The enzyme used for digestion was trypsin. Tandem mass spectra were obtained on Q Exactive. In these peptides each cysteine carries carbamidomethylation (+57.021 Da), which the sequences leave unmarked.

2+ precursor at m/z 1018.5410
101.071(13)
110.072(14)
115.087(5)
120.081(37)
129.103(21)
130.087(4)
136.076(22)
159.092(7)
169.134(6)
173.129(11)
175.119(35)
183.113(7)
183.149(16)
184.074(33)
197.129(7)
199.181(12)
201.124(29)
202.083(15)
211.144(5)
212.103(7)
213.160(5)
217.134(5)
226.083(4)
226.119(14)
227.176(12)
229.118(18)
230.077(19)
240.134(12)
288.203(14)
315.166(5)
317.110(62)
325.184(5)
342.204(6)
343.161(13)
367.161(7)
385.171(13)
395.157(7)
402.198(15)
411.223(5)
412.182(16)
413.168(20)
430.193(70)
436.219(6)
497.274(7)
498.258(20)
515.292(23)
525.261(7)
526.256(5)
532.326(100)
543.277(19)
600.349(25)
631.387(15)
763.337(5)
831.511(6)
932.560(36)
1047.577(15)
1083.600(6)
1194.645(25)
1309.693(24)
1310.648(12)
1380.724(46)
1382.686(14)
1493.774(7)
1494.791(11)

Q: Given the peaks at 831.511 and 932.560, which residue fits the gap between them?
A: The interval measures 101.049 and matches threonine (T), residue mass 101.048.

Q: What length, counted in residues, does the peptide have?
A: A total of 18 residues.

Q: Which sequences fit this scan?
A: ISNDLIADFDTSLVPFLR
Confidence: 0.99

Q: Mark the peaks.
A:
immonium F 120.081
int(VP-CO) 169.134
a2 173.129
y1 175.119
b2-H2O 183.113
int(VP) 197.129
int(LI-CO) 199.181
b2 201.124
int(SN) 202.083
int(LV) 213.160
int(LI) 227.176
int(DL) 229.118
int(ND) 230.077
y2 288.203
b3 315.166
int(SND) 317.110
int(DLI) 342.204
int(NDL) 343.161
a4 402.198
b4-H2O 412.182
b4-NH3 413.168
b4 430.193
y4-NH3 515.292
b5-H2O 525.261
b5-NH3 526.256
y4 532.326
b5 543.277
y5 631.387
y7 831.511
y8 932.560
y9 1047.577
y10 1194.645
y11 1309.693
y12 1380.724
y13 1493.774